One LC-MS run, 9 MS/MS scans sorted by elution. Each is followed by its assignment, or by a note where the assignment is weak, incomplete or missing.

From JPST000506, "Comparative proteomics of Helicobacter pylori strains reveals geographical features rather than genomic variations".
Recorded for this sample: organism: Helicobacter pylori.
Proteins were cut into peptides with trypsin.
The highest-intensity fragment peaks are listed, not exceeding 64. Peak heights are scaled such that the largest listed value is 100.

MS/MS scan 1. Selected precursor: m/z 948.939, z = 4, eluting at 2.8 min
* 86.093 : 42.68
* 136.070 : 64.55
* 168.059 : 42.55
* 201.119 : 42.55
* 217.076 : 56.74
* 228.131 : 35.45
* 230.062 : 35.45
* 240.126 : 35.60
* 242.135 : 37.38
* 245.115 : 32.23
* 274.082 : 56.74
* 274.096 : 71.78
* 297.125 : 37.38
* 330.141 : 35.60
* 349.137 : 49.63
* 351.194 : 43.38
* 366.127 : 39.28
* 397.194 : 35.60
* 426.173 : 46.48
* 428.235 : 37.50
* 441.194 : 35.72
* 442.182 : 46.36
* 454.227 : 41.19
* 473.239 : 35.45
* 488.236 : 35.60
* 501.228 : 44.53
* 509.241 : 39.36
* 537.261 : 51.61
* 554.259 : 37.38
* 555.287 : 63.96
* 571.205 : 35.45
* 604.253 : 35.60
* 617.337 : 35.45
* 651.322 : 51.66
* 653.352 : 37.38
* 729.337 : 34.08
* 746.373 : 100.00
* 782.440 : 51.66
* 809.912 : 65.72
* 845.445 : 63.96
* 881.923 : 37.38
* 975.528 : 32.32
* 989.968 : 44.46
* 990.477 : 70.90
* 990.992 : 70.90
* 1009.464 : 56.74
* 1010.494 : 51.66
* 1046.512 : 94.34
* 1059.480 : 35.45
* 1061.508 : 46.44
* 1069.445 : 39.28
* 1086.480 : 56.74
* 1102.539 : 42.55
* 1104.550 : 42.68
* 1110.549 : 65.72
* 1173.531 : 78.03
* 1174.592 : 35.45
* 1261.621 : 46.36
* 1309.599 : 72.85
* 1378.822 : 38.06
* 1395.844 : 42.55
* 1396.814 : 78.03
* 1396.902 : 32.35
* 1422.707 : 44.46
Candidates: {"N(+0.98)GSWSQGELVSENALQLSEGSPVLHYGQAC(+57.02)FEGLK": "60%", "NGSWSQGELVSEN(+0.98)ALQLSEGSPVLHYGQAC(+57.02)FEGLK": "10%", "NGSWSQGELVSENALQLSEGSPVLHYGQAC(+57.02)FEGLK picked at isotope +1": "5%", "NGSWSQGELVSENALQISEGSPVLHYGQAC(+57.02)FEGLK picked at isotope +1": "5%"}
Peak assignments, taking the likeliest candidate: 809.912 y(14)++; 881.923 y(16)++; 989.968 y(18)++; 990.477 y(18)++ 13C; 1009.464 y(9); 1046.512 y(19)++; 1059.480 b(10); 1110.549 y(20)++; 1309.599 y(11); 1422.707 y(12)

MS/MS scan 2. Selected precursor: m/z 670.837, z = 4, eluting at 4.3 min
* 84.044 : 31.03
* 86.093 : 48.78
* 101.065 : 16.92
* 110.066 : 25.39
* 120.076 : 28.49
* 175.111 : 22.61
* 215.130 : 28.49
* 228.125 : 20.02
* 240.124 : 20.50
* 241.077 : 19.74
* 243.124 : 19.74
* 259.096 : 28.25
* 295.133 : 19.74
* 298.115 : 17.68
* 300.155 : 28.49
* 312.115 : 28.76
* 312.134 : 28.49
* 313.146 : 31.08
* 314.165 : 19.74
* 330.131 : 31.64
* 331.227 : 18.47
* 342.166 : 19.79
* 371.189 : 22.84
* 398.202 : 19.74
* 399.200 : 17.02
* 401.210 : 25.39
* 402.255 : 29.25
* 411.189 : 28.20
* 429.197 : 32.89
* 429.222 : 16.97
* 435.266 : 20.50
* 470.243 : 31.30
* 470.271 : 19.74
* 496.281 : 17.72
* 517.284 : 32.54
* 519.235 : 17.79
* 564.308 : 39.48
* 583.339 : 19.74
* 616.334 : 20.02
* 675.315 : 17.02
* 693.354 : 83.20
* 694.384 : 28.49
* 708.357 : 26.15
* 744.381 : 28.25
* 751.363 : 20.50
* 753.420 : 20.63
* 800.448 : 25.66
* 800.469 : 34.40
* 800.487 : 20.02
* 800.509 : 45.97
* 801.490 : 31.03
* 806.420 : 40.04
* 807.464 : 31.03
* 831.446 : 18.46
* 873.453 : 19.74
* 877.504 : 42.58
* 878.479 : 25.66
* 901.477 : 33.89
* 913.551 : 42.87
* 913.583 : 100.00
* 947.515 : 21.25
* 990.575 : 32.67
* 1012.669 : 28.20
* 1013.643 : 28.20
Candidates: {"KAELSSQQFQGEVQELAIEEFLR picked at isotope +1": "25%", "KAELSSQQFQGEVQ(+0.98)ELAIEEFLR": "10%", "KAELSSQQFQ(+0.98)GEVQELAIEEFLR": "10%", "KAELSSQQ(+0.98)FQGEVQELAIEEFLR": "5%"}
Peak assignments, taking the likeliest candidate: 84.044 imm E-H2O; 86.093 imm L/I; 300.155 b(6)-NH3++; 435.266 y(3); 564.308 y(4); 616.334 b(6); 693.354 y(5); 744.381 b(7); 806.420 y(6); 990.575 y(8)

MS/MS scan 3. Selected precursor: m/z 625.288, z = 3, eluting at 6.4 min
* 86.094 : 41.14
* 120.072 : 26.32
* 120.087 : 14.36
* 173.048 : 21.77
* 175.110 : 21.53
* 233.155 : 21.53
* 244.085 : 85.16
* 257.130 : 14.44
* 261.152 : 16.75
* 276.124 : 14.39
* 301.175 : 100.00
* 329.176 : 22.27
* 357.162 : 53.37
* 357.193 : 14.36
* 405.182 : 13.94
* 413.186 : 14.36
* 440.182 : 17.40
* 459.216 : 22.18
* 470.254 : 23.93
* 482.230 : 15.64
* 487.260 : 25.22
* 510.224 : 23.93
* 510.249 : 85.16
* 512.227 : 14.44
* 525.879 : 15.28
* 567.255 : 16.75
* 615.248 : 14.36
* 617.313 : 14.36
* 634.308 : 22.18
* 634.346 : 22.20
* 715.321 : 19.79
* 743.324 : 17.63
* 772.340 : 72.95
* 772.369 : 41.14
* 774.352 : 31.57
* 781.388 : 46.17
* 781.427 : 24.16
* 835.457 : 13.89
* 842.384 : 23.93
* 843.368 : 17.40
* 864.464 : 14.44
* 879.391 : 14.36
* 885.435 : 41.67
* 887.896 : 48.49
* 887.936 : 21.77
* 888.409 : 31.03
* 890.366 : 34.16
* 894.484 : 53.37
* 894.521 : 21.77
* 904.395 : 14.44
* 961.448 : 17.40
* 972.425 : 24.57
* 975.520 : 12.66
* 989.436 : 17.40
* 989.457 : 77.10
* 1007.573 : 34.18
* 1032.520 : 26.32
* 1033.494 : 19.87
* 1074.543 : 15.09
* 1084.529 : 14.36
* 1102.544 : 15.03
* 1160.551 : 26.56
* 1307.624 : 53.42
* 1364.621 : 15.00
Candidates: {"VN(+0.98)NTHFQFLFDFGMR": "70%", "VNN(+0.98)THFQFLFDFGMR": "25%"}
These differ only in where the modification sits.
Peak assignments, taking the likeliest candidate: 86.094 imm L/I; 413.186 b(7)-NH3++; 510.249 y(4); 567.255 b(5); 772.340 y(6); 842.384 b(7); 879.391 y(14)-NH3++; 885.435 y(7); 887.896 y(14)++; 961.448 a(8); 972.425 b(8)-NH3; 989.457 b(8); 1074.543 a(9); 1084.529 b(9)-H2O; 1102.544 b(9); 1160.551 y(9); 1307.624 y(10); 1364.621 b(11)

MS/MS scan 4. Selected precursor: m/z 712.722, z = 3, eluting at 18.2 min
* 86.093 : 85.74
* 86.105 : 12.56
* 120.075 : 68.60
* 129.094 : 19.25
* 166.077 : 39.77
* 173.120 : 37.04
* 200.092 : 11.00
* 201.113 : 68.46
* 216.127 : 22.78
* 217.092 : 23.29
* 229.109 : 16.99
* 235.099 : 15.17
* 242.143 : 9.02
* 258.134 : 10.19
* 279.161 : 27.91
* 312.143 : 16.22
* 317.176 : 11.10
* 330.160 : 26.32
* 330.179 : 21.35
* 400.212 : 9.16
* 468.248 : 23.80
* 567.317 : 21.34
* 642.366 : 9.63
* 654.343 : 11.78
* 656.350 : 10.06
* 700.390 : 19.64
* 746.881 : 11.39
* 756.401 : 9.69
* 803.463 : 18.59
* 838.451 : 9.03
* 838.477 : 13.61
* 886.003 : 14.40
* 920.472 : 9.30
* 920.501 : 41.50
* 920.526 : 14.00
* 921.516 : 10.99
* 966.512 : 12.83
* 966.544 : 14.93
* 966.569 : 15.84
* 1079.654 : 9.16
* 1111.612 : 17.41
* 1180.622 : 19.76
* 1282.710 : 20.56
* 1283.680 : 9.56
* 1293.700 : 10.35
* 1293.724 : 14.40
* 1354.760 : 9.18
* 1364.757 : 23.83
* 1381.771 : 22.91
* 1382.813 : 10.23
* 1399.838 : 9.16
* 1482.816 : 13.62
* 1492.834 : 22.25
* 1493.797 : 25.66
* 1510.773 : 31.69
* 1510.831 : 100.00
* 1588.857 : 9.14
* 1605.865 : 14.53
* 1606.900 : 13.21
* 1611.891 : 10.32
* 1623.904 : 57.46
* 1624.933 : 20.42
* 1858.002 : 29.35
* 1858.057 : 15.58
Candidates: not identified

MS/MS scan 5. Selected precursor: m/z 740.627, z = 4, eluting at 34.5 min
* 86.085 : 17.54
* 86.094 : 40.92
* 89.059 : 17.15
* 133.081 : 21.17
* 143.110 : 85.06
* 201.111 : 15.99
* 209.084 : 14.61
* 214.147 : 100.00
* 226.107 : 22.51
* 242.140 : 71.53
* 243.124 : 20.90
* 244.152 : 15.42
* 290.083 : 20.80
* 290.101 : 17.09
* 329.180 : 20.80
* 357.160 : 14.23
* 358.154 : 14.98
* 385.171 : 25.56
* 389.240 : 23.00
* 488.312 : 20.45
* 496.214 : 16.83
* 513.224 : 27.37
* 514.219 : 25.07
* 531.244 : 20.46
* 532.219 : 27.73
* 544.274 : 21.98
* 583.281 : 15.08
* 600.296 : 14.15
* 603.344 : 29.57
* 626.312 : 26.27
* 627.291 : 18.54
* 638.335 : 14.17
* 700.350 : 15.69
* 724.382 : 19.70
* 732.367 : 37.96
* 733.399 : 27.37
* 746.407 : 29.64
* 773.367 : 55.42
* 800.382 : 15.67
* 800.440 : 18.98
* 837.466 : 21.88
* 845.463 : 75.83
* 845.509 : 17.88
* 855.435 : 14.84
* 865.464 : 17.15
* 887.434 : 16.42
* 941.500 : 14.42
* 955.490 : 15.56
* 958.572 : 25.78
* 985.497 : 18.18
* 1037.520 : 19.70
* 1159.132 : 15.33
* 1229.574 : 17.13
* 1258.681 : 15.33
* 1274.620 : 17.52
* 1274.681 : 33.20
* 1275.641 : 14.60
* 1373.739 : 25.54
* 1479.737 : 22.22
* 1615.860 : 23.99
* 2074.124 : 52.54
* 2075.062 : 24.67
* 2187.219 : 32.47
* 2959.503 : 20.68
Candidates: {"(+57.02)-IASDSLEISQEIDKVSNDILEDVNKK": "40%"}
Peak assignments: 86.094 imm L/I; 329.180 b(3); 488.312 y(4); 513.224 b(5)-H2O; 531.244 b(5); 603.344 y(5); 626.312 b(6)-H2O; 773.367 b(7); 845.463 y(7); 865.464 y(15)++; 955.490 b(9)-H2O; 958.572 y(8); 985.497 y(17)-NH3++; 1037.520 y(18)++; 1258.681 y(22)++; 1274.681 y(11); 1373.739 y(12); 2959.503 prec

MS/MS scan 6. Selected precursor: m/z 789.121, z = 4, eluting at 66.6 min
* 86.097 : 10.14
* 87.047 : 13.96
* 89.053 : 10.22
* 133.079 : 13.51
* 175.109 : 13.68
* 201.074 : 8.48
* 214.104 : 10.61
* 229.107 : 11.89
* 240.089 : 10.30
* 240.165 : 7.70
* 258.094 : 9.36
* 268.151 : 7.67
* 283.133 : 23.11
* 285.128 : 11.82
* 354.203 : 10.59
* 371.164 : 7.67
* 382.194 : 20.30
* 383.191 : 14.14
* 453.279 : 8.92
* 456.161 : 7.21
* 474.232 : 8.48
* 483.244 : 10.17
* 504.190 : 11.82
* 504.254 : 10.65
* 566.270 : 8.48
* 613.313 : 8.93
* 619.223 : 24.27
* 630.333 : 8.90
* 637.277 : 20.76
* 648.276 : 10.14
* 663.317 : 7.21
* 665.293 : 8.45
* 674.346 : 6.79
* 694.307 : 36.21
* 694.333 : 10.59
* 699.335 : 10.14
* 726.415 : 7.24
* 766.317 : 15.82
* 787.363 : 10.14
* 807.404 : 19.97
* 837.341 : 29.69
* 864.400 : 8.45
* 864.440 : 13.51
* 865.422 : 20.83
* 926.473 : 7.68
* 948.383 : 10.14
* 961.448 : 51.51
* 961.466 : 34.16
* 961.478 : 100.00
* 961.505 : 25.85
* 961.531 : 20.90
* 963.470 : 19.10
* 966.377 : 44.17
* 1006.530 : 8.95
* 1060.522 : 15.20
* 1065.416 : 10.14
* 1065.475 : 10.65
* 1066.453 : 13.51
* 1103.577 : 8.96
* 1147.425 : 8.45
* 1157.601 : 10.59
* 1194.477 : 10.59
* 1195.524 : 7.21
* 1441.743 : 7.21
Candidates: {"N(+0.98)PENYFAEVEQAAFTPANVVPGIGYSPDR": "50%", "NPEN(+0.98)YFAEVEQAAFTPANVVPGIGYSPDR": "35%"}
These differ only in where the modification sits.
Peak assignments, taking the likeliest candidate: 86.097 imm L/I; 229.107 y(4)-NH3++; 474.232 y(4); 694.307 y(6); 766.317 b(6); 807.404 y(7); 837.341 b(7); 948.383 b(8)-H2O; 961.478 y(9); 966.377 b(8); 1060.522 y(10); 1194.477 b(10); 1441.743 y(14)

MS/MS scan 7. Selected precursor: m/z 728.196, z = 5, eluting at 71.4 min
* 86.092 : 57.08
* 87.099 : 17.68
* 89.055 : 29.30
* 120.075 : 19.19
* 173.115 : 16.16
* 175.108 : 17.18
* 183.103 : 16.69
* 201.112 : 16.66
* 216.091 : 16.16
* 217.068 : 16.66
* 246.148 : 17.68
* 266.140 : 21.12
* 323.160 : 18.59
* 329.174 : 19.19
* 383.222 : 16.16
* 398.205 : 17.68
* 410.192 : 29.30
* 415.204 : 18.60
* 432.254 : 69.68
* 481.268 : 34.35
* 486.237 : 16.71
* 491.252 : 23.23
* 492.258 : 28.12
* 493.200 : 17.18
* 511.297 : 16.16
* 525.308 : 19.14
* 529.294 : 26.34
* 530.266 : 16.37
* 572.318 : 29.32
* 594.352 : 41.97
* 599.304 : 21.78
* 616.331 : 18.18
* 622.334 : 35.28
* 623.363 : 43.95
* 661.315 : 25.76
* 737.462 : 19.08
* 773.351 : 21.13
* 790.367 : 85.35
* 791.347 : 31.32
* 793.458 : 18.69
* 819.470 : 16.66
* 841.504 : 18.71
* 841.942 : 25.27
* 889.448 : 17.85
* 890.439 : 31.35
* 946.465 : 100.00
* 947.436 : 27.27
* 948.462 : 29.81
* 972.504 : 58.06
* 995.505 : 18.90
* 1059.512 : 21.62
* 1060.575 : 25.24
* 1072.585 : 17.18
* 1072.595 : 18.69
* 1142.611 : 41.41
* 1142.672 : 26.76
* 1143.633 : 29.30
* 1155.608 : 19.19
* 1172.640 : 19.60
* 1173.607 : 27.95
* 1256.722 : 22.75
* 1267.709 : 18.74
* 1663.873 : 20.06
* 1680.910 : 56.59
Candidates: not identified

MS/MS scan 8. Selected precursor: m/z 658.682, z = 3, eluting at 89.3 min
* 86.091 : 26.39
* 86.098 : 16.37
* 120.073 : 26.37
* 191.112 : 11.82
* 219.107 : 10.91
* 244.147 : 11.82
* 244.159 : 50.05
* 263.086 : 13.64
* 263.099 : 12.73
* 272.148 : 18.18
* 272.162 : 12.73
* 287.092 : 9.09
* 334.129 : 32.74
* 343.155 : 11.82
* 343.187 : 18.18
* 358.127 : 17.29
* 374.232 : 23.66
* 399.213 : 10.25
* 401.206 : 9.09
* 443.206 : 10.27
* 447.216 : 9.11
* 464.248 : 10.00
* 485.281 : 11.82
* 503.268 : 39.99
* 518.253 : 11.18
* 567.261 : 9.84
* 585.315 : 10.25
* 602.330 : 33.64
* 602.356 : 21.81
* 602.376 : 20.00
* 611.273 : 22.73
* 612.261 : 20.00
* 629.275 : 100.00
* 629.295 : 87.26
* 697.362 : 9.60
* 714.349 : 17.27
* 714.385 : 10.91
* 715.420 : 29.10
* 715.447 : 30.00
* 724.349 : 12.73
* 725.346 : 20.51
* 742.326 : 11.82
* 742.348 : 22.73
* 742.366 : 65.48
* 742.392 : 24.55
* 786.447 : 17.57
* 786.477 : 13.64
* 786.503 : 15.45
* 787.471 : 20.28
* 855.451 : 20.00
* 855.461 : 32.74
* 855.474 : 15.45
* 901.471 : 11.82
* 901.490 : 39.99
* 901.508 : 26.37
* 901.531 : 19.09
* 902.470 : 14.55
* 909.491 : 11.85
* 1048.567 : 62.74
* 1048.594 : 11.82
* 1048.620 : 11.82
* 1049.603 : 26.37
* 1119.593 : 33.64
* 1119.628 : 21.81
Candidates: {"(+57.02)-TIADNGLLAFDALVENLK": "65%"}
Peak assignments: 86.098 imm L/I; 272.162 b(2); 485.281 y(4)-H2O; 602.356 y(5); 611.273 b(6)-H2O; 612.261 b(6)-NH3; 629.295 b(6); 714.385 a(7); 715.447 y(6); 725.346 b(7)-NH3; 742.366 b(7); 786.477 y(7); 855.461 b(8); 901.508 y(8); 909.491 b(9)-NH3; 1048.567 y(9); 1119.593 y(10)

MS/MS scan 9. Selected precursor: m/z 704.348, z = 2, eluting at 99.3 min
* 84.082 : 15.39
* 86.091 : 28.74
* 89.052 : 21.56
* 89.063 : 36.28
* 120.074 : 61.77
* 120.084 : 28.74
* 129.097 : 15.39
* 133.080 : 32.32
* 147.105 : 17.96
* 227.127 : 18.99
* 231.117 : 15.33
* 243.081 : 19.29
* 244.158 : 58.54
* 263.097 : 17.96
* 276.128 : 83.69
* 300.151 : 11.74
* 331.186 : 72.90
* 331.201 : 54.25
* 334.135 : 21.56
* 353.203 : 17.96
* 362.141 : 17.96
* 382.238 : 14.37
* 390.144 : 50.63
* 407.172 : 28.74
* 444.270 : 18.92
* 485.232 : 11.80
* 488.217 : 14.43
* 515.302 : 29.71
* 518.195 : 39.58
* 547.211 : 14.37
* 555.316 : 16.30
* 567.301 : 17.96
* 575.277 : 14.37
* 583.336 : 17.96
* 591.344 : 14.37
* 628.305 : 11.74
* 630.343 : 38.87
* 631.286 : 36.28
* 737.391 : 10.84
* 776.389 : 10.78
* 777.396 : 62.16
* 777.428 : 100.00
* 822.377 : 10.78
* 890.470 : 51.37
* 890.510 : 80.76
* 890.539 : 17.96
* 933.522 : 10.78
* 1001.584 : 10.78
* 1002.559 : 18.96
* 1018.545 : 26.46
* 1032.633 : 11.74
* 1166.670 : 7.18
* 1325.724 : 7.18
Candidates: {"C(+39.99)VFQIFDAISPK": "70%"}
Peak assignments: 84.082 imm K-NH3; 120.084 imm F; 243.081 b(2); 331.201 y(3); 390.144 b(3); 630.343 y(6); 631.286 b(5); 777.428 y(7); 890.510 y(8); 1018.545 y(9)